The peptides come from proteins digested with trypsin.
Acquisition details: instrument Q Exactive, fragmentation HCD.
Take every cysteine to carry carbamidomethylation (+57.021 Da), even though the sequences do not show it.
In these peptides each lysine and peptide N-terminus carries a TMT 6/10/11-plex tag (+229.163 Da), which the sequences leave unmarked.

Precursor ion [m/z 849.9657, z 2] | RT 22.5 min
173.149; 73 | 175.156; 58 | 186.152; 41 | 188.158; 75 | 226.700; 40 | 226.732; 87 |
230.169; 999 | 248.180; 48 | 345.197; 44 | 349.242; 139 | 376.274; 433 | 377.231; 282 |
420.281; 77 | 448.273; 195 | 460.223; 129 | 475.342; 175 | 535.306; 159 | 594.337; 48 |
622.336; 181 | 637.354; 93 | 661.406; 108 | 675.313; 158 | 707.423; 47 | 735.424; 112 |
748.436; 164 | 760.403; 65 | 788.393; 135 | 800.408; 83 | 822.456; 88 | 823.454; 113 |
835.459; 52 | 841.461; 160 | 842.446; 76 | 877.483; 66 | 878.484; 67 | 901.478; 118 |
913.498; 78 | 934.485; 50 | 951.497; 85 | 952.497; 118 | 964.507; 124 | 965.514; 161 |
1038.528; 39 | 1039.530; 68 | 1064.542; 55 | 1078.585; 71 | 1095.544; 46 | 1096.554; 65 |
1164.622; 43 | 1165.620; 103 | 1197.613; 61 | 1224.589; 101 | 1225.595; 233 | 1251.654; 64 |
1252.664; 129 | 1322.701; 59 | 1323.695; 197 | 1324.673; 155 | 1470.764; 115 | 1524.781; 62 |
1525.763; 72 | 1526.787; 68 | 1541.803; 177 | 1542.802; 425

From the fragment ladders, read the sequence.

Neutral precursor mass: 1697.917 Da, from m/z 849.9657 at charge 2+.

Start at 19.018 (water plus a proton) and follow the y series from the C-terminus:
y1 376.274: +357.256 = K(+229.16)
y2 475.342: +99.068 = V
y(n) 661.406: +186.064 = a gap that could be W, or A + D, or E + G
y(n) 748.436: +87.030 = S
y(n) 877.483: +129.047 = E
y(n) 964.507: +87.024 = S
y(n) 1164.622: +200.115 = a gap that could be L/I + S, or T + V
y(n) 1251.654: +87.032 = S
y(n) 1322.701: +71.047 = A
Gap from the last y ion to MH+: 376.22 = F with the terminal +229.16

b ladder (N-terminus first), start = proton (1.007):
b1 377.231: +376.224 = F with the terminal +229.16
b2 448.273: +71.042 = A
b3 535.306: +87.033 = S
b4 622.336: +87.030 = S
b5 735.424: +113.088 = L/I
b6 822.456: +87.032 = S
b7 951.497: +129.041 = E
b8 1038.528: +87.031 = S
b9 1095.544: +57.016 = G
b10 1224.589: +129.045 = E
Delta (MH+ - H2O - last b): 456.32 = a gap that could be K(+229.16) + V

The matched peptide is FASSLSESGEVK, calculated mass 1697.924 Da. The masses do not tell L from I, so that choice is not read from the ladders.

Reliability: firm, 99%
Peak annotations:
mz,ion
230.169,cleaved tag
376.274,y_1
377.231,b_1
448.273,b_2
622.336,b_4
475.342,y_2
748.436,y_5
841.461,precursor-NH3^2+
535.306,b_3
349.242,a_1
964.507,y_7
735.424,b_5
661.406,y_4
1224.589,b_10
822.456,b_6
951.497,b_7
420.281,a_2
878.484,y_6 isotope
877.483,y_6
1251.654,y_10
1322.701,y_11
594.337,a_4
707.423,a_5
1095.544,b_9
1164.622,y_9
1038.528,b_8
Likely interfering peptide: DDTNILYTCK, 2+, precursor 850.95. Ions: b_2 460.223, y_3 637.354, b_4 675.313, b_5 788.393, y_4 800.408, b_6 901.478, y_5 913.498, b_7 1064.542